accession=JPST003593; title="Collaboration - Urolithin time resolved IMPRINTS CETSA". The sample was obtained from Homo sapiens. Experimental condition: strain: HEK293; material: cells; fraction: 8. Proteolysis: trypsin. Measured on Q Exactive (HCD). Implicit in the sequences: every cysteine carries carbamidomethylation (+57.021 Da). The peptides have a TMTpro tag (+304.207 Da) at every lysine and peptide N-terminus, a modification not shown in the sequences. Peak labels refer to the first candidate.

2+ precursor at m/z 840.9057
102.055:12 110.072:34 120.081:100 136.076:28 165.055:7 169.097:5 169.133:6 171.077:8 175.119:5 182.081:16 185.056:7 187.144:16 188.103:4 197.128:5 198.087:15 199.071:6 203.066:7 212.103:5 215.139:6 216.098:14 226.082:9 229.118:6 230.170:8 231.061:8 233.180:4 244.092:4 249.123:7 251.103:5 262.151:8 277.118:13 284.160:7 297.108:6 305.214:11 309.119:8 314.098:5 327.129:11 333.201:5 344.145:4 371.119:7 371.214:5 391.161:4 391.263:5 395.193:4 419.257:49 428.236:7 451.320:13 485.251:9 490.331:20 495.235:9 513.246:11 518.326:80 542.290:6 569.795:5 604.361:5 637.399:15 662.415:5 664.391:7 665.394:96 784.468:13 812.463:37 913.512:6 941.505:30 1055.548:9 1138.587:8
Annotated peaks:
- imm(E), 102.06
- imm(F), 120.08
- imm(Y), 136.08
- y1, 182.08
- int TI-CO, 187.14
- int NT-CO, 188.10
- int TI-H2O, 197.13
- int NT-H2O, 198.09
- int DD-CO, 203.07
- int TI, 215.14
- int NT, 216.10
- int EN-H2O, 226.08
- int ID, 229.12
- int DD, 231.06
- int EN, 244.09
- int FE-CO, 249.12
- int FE, 277.12
- y2, 297.11
- intact tag, 305.21
- int IDD, 344.15
- int FEN, 391.16
- a1, 391.26
- b1, 419.26
- a2, 490.33
- b2, 518.33
- a3, 637.40
- b3, 665.39
- a4, 784.47
- b4, 812.46
- a5, 913.51
- b5, 941.51
- b6, 1055.55
- b7-H2O, 1138.59
Candidate sequences:
1) NVFFENTIDDY (confidence 99%)
Modifications: only the fixed ones
Precursor error: -2.1 ppm
Explained intensity: 74%
Bond coverage: 8 of 10
Protein: Protein SCAI (SCAI, Q8N9R8)
Position in protein: 596-606
Organism: Homo sapiens
Order not fixed by the main ion series: T7-D9